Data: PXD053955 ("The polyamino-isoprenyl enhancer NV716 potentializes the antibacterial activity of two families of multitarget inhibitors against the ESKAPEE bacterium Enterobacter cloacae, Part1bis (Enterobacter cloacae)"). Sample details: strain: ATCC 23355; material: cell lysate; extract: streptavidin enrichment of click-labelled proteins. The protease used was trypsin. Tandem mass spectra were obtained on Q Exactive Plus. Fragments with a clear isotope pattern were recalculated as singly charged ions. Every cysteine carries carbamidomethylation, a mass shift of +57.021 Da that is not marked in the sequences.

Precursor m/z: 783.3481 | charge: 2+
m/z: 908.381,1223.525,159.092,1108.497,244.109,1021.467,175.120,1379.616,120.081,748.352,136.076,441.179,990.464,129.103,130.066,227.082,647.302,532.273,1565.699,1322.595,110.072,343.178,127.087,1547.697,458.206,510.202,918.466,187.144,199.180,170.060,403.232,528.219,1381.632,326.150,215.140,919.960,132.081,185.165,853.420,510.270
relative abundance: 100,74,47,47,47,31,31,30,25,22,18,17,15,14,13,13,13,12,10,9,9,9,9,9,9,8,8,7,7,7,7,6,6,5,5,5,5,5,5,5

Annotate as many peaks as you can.
159.09 immonium W, 175.12 y1, 244.11 b2, 343.18 b3, 403.23 y3, 458.21 b4, 532.27 y4, 647.30 y5, 748.35 y6, 908.38 y7, 1021.47 y8, 1108.50 y9, 1223.53 y10, 1322.60 y11, 1379.62 y12, 1565.70 p

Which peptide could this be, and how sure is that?
#1 WGVDSICTDEIDR (very high)

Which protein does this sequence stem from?
Glycerophosphodiester phosphodiesterase (ugpQ, A0A7H8UD76), residues 227 to 239.